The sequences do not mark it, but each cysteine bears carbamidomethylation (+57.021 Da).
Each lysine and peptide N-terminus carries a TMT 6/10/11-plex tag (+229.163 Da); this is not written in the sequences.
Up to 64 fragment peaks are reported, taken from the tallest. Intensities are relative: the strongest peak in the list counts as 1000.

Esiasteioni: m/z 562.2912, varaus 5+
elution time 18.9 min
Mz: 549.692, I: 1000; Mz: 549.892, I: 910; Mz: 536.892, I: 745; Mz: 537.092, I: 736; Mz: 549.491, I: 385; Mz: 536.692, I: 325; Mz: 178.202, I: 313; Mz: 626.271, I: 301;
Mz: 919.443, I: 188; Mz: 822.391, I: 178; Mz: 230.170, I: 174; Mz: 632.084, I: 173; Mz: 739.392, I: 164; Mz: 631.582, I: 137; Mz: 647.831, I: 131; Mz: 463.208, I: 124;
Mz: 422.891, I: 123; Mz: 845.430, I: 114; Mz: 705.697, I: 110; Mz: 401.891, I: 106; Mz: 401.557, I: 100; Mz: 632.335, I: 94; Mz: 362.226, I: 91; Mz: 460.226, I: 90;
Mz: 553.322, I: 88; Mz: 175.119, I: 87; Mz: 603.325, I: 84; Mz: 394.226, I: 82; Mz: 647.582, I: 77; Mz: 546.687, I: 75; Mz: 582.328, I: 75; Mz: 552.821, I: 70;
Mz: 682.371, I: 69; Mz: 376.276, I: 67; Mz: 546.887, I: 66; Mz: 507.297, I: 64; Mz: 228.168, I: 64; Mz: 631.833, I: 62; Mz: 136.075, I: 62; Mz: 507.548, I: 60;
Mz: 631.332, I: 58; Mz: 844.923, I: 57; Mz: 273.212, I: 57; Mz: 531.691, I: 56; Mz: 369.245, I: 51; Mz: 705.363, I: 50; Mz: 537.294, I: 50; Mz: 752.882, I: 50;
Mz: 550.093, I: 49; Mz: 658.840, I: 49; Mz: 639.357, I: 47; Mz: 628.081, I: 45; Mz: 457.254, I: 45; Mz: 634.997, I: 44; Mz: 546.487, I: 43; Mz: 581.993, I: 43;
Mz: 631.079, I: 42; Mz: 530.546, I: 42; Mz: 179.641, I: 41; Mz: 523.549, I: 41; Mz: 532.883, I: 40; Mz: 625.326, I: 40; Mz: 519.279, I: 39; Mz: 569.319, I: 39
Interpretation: RPM[+15.9949]GQM[+15.9949]RPDNSKPPVYGACR, probability 90%
Formula: C112[13C]8H197N35[15N]2O34S3
Monoisotopic mass: 2806.4195 Da
Precursor mass error: +0.0 ppm
Matched intensity: 43%
Cleavages seen: 8 of 19
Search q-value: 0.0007
Protein match: Fumarylacetoacetase (Fah, P35505)
Taxon: Mus musculus
Order not shown by the fragments: R1-R7, P8-D9, S11-K12, P14-V15, G17-C19
Peak annotations:
Mz: 549.692, I: 1000, id: prec-CH4SO⁵⁺ M+1; Mz: 549.892, I: 910, id: prec-CH4SO⁵⁺ M+2; Mz: 536.892, I: 745, id: none; Mz: 537.092, I: 736, id: none; Mz: 549.491, I: 385, id: prec-CH4SO⁵⁺; Mz: 536.692, I: 325, id: none; Mz: 178.202, I: 313, id: none; Mz: 626.271, I: 301, id: y5;
Mz: 919.443, I: 188, id: y8; Mz: 822.391, I: 178, id: y7; Mz: 230.170, I: 174, id: tag ion; Mz: 632.084, I: 173, id: none; Mz: 739.392, I: 164, id: y11²⁺; Mz: 631.582, I: 137, id: none; Mz: 647.831, I: 131, id: none; Mz: 463.208, I: 124, id: y4;
Mz: 422.891, I: 123, id: none; Mz: 845.430, I: 114, id: y13²⁺; Mz: 705.697, I: 110, id: none; Mz: 401.891, I: 106, id: none; Mz: 401.557, I: 100, id: none; Mz: 632.335, I: 94, id: none; Mz: 362.226, I: 91, id: none; Mz: 460.226, I: 90, id: y8²⁺;
Mz: 553.322, I: 88, id: none; Mz: 175.119, I: 87, id: y1; Mz: 603.325, I: 84, id: none; Mz: 394.226, I: 82, id: none; Mz: 647.582, I: 77, id: none; Mz: 546.687, I: 75, id: none; Mz: 582.328, I: 75, id: none; Mz: 552.821, I: 70, id: none;
Mz: 682.371, I: 69, id: y10²⁺; Mz: 376.276, I: 67, id: none; Mz: 546.887, I: 66, id: none; Mz: 507.297, I: 64, id: none; Mz: 228.168, I: 64, id: none; Mz: 631.833, I: 62, id: none; Mz: 136.075, I: 62, id: imm(Y); Mz: 507.548, I: 60, id: none;
Mz: 631.332, I: 58, id: none; Mz: 844.923, I: 57, id: none; Mz: 273.212, I: 57, id: none; Mz: 531.691, I: 56, id: none; Mz: 369.245, I: 51, id: none; Mz: 705.363, I: 50, id: none; Mz: 537.294, I: 50, id: none; Mz: 752.882, I: 50, id: none;
Mz: 550.093, I: 49, id: prec-CH4SO⁵⁺ M+3; Mz: 658.840, I: 49, id: none; Mz: 639.357, I: 47, id: none; Mz: 628.081, I: 45, id: none; Mz: 457.254, I: 45, id: none; Mz: 634.997, I: 44, id: none; Mz: 546.487, I: 43, id: none; Mz: 581.993, I: 43, id: none;
Mz: 631.079, I: 42, id: none; Mz: 530.546, I: 42, id: none; Mz: 179.641, I: 41, id: none; Mz: 523.549, I: 41, id: none; Mz: 532.883, I: 40, id: none; Mz: 625.326, I: 40, id: none; Mz: 519.279, I: 39, id: none; Mz: 569.319, I: 39, id: none

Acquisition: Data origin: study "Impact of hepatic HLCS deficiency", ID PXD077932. Taxon: Mus musculus. Recorded for this sample: run type: fraction series; material: liver; genotype: Hlcs floxed; time: 24 h fasted; tmt mix: eGFP-injected control and iCre-injected Hlcs liver knockout; fraction: 2. Cleaved with trypsin. Mass spectrometer Orbitrap Fusion Lumos, fragmentation HCD.